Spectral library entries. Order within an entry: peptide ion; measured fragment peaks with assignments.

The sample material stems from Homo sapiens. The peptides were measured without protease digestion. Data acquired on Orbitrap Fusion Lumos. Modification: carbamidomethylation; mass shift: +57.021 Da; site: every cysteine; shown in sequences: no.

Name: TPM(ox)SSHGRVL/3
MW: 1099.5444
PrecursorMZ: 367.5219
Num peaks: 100
110.0713 10 H immonium
129.1022 92
130.0862 17
132.1019 7 y1
136.0756 7
147.1126 20
153.1020 11
157.0967 8
157.1078 4
171.1122 6 a2
175.1192 9
181.0970 7 b2-H2O
185.0915 6
187.1438 27
195.9485 7
197.1646 7
211.1553 4
213.9594 7
215.6526 6
216.9776 18
230.1499 14
234.9880 41
240.1759 10
245.0954 9
254.1609 7
256.1759 6
264.6140 7
271.1755 5
273.2027 7
274.8116 9
288.2017 5
294.1468 5
326.7285 4
334.6942 8 y6(2+)
345.1763 6
346.7261 5
359.2399 16
371.2396 6
378.2118 16 y7(2+)
382.2628 10
384.2710 42
385.1728 6
389.7496 6
390.7764 7
399.7028 6
411.7151 6
419.2607 6
423.2697 5
430.2761 35
430.7530 11
432.2460 13
443.2202 5 y8-NH3(2+)
444.2916 32 y4
451.7281 18 y8(2+)
457.2417 7
469.3599 57
473.2763 6
478.7822 5
479.3452 5
480.3264 6
488.2822 7
497.3557 45
506.2932 35
531.3233 12
539.3596 9
553.3815 5
566.4113 15
567.3604 6
581.3531 33 y5
585.3376 7
603.3453 64
610.3681 5
628.3762 21
636.3459 11
652.4490 18
668.3792 12 y6
680.4443 34
692.4440 5
700.3436 8
725.3964 5
735.4855 8
743.4020 5
755.4144 38 y7
781.4918 11
796.5069 23
820.4365 11
827.4788 7
838.4518 72 y8-CH4SO
863.4805 12
886.4158 17
891.5778 16
902.4552 5 y8
909.5864 61
935.5040 100 y9-CH4SO
971.5952 12
973.5848 38
999.5004 70 y9
1002.6432 12
1020.6537 26
1084.6501 15
Conf.: 99%

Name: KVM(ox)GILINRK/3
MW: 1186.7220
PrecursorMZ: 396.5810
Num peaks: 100
104.0702 6
110.0709 4
120.0807 7
122.0811 12
129.1021 35 y1-H2O
130.0857 4 y1-NH3
134.0808 3
143.1175 4
147.1122 6 y1
159.0912 2
166.0858 4
175.1184 5
183.1486 5
188.1059 4 b3(2+)
197.1642 4
200.1747 3 a2
205.0635 4 internal-M(ox)G
209.1307 3 y3(2+)
218.6488 6
233.1636 3
245.9307 22
254.1230 3
258.1698 3
263.9410 20
265.6736 7 y4(2+)
276.1796 11
288.1365 3
289.1614 12
290.1519 4
294.2055 3
298.6969 2
303.2133 5 y2
304.1317 3 internal-VM(ox)G
318.1471 18 internal-M(ox)GI
358.8942 4
367.2321 3
369.5719 4
372.2397 2
373.2027 4
375.2055 3 b3
375.2472 3 p-CH4SO(3+)
375.5719 5
389.2213 4
399.2442 3 y3-H2O
400.2293 12 y3-NH3
400.7624 3
402.2447 22
405.7237 2
415.2007 5 b4-NH3
417.2180 4 internal-VM(ox)GI
417.2556 72 y3
427.2362 2
428.2263 2
431.2323 3 internal-M(ox)GIL
432.2262 20 b4
444.2627 4
449.2536 4
453.3159 13
464.2863 5
472.2470 4
480.7850 4 y8(2+)
481.3134 16 b5-CH4SO
498.3195 7
498.7835 2
500.2879 16
501.3143 13
512.3278 3 y4-H2O
513.3120 9 y4-NH3
513.3508 6
515.3309 13
517.3154 52 a5
528.2845 9 b5-NH3
528.8134 2
530.3404 100 y4
537.8217 4
541.3063 3
545.3104 45 b5
561.0348 2
594.3973 4 b6-CH4SO
614.3951 3
626.3976 4 y5-NH3
630.3994 5 a6
641.3701 4 b6-NH3
643.4243 84 y5
658.3967 19 b6
681.4054 2
682.4946 4
735.4506 9
745.4036 6
813.5291 11 y7
876.0878 3
896.5640 14 y8-CH4SO
929.5245 3
992.2229 3
1028.6350 4
1028.7843 3
1028.9182 5
1057.5957 8
1170.7008 12
1187.7312 13 p
Conf.: 99%

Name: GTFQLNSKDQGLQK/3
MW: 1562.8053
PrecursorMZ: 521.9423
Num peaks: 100
101.0707 2 Q immonium
110.0707 2
113.0715 6
115.0862 1
120.0806 32 F immonium
122.0806 1
129.1021 30 y1-H2O
130.0862 2 y1-NH3
136.0754 1
141.0654 2 b2-H2O
147.1124 6 y1
157.1327 2
159.0761 8 b2
165.1022 4
166.0859 9
171.1121 2 internal-GL
173.0913 1
173.1282 1
200.1384 2 internal-LN-CO
207.1123 1
221.1282 4
226.1548 4
228.1339 2 internal-LN
240.1336 1
253.1180 8
258.1439 2 y2-NH3
259.1068 2
261.1551 9
275.1704 3 y2
276.1335 11 internal-FQ
283.1431 2
288.1335 4 b3-H2O
311.1378 2
323.1705 1
355.1389 1
386.6287 1
389.2180 1 internal-FQL
399.2073 1
408.7306 1 y7(2+)
427.6510 1
436.1094 2
439.1513 1
445.2741 3 y4
453.7715 1
463.5760 4
465.8471 1
477.6565 3
495.7536 2
497.7785 2
500.7567 2 y9-NH3(2+)
512.6835 3
512.7864 2
513.2715 7
517.7897 2
519.9015 5
552.7987 2
556.2388 2
557.7167 2
564.6135 2
567.0873 1
573.3320 5 y5
581.9452 1
586.7077 2
612.8188 1
620.3666 1
620.8332 8 y11-H2O(2+)
624.1900 2
625.4161 2
630.1778 2
635.3254 2
641.3906 2
648.1890 2
686.3544 2
688.3600 8 y6
772.2482 2
790.2648 15
800.4283 3
815.4211 2
816.4521 3 y7
842.9883 2
857.4678 3
859.2844 5
869.4162 3
877.2921 3
888.4815 2
903.4899 13 y8
1000.5098 3 y9-NH3
1017.5307 39 y9
1113.5867 3 y10-NH3
1130.6152 64 y10
1131.5986 3
1223.6268 3
1241.6477 43 y11-NH3
1258.6732 39 y11
1312.9191 2
1370.6979 8
1388.7191 7 y12-NH3
1405.7404 100 y12
1542.9865 2
1545.7981 26
Conf.: 99%

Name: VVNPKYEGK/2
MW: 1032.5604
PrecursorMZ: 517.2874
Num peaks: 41
129.1022 28 y1-H2O
130.0863 2 y1-NH3
147.1126 3 y1
171.1492 28 a2
186.1237 1 y2-H2O
199.1439 20 b2
204.1341 8 y2
214.1187 3 internal-VN
226.1549 8 internal-PK
257.1971 1
313.1864 7 b3
323.1708 1
333.1754 1 y3
340.1978 1 internal-NPK
496.2401 7 y4
496.2827 3
496.3246 1
498.3385 1
503.2601 2 internal-NPKY
511.6125 2
549.3643 1
575.2820 1 internal-PKYEG
593.2921 1
624.3340 5 y5
632.3047 4
689.3252 1
701.3989 1 b6
703.3759 4 y6-H2O
721.3877 66 y6
790.4082 3
792.3491 3
817.4165 3 y7-H2O
818.4038 18 y7-NH3
830.4400 8 b7
835.4302 99 y7
887.4577 2 b8
905.4402 3
917.4745 1 y8-NH3
934.4984 31 y8
945.4623 1
1033.5667 100 p
Conf.: 99%

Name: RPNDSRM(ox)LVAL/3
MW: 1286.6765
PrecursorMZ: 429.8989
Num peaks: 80
104.0700 3
105.2753 3
108.8438 3
110.0709 8
112.9058 4
120.0802 5
120.5040 4
122.0809 6
124.1273 4
125.8384 3
128.2824 3
129.1020 46
130.0859 5
132.1018 45 y1
134.0812 4
136.0754 10
141.3635 4
143.1174 6
147.1121 5
157.0968 5
157.1076 6
158.7297 4
167.0814 6
178.1390 8
182.6490 4
189.4728 5
192.6775 4
197.2319 5
203.1382 22 y2
208.8813 5
214.0525 5
242.1487 5
254.1602 5 b2
307.6208 7
329.6820 5
334.7266 8
338.1809 8
351.2072 14 y6-NH3(2+)
369.2595 8
379.3145 6
396.5253 8
398.2365 7
399.4056 7
401.2852 7
434.2739 9
447.7466 11
451.2661 35
479.7812 6
480.7415 4
483.2293 19 b4
511.7473 7
520.2542 27
529.7801 5
538.7838 7
547.8000 3
553.2676 3
561.7728 20
564.3500 28
567.3246 6
578.7981 41 b10(2+)
593.7719 18
613.3312 9
701.4090 21
734.7194 9
798.4597 69
873.3945 58 b7
893.8112 8
909.3669 8
958.4847 68 a8
986.4807 100 b8
993.5563 82
1021.4839 19
1021.5522 47 b9-CH4SO
1057.5591 78 a9
1064.5923 49
1085.5477 98 b9
1092.5830 68 b10-CH4SO
1104.5244 15
1128.5919 51
1205.5703 29
Conf.: 99%

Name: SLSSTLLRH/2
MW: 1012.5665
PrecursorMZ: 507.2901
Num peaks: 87
110.0710 1 H immonium
129.1020 25
130.0860 1
132.1018 2
136.0755 4
143.1175 2
147.1125 2
155.1177 1
156.0765 5 y1
173.1282 40 a2
185.1644 2
187.0709 1
200.1390 2
201.1230 18 b2
213.1588 1
226.1549 4
243.1331 1
270.1443 2 b3-H2O
288.1549 3 b3
294.1806 1
312.1769 3 y2
319.1898 2
320.1993 1 y5(2+)
334.6838 4
346.6893 1
354.2491 2
357.1763 1 b4-H2O
363.7169 2 y6(2+)
389.2206 2
425.2606 6 y3
427.7160 4
440.2120 1
445.4056 1
450.7192 1
451.2560 3
458.2240 1 b5-H2O
489.2821 2
493.1077 1
493.3361 2
496.3252 2
497.8004 2
498.7519 1
516.9503 2
538.3447 7 y4
539.3152 2
540.3253 1
556.6566 1
589.3683 1
597.4014 1
624.4221 1
625.4160 2
628.2098 1
631.2471 1
636.3703 2
637.3724 5
639.3920 10 y5
646.3152 1
658.3883 3
662.8105 1
670.6675 1
675.3979 2
676.3960 8
681.4600 2
692.3715 1
696.3564 9
696.8358 3
699.9805 1
726.4247 17 y6
753.3821 6
774.0309 2
777.4332 4
786.4656 1
795.4441 6 y7-H2O
800.4368 3
810.4213 1
813.4565 100 y7
853.5161 1
858.5025 9 b8
882.3447 1
882.4176 11
882.4566 2
926.5397 5 y8
974.8661 1
988.1033 1
995.5637 8
1013.5089 18
1013.5756 39 p
Conf.: 99%